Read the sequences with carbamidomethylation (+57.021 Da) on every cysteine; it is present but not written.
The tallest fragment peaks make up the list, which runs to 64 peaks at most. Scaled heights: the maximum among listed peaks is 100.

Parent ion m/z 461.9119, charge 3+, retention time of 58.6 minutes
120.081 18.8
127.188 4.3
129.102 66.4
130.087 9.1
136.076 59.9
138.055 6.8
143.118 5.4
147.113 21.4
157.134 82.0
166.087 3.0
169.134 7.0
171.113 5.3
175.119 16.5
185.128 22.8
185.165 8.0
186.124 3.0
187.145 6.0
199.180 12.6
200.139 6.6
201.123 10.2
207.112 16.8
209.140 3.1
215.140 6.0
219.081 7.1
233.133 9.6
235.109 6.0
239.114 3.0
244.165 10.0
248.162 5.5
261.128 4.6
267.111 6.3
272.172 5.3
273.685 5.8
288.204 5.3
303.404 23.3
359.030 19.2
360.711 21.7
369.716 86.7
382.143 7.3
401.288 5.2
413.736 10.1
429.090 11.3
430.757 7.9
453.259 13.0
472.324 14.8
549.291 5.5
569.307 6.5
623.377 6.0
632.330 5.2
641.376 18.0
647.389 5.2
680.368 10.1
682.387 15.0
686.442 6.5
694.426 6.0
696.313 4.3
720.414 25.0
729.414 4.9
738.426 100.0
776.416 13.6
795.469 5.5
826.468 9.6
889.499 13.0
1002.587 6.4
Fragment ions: 129.10 y1-H2O; 130.09 y1-NH3; 136.08 Y immonium; 147.11 y1; 207.11 a2; 235.11 b2; 248.16 y2; 273.69 y5++; 382.14 b3; 776.42 y7; 889.50 y8; 1002.59 y9
Best match: YAM(+15.99)IIDDGKITK, 0.99
Formula: C61H102N14O20S

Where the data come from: Proteins were proteolysed with trypsin. The data were collected using HCD fragmentation.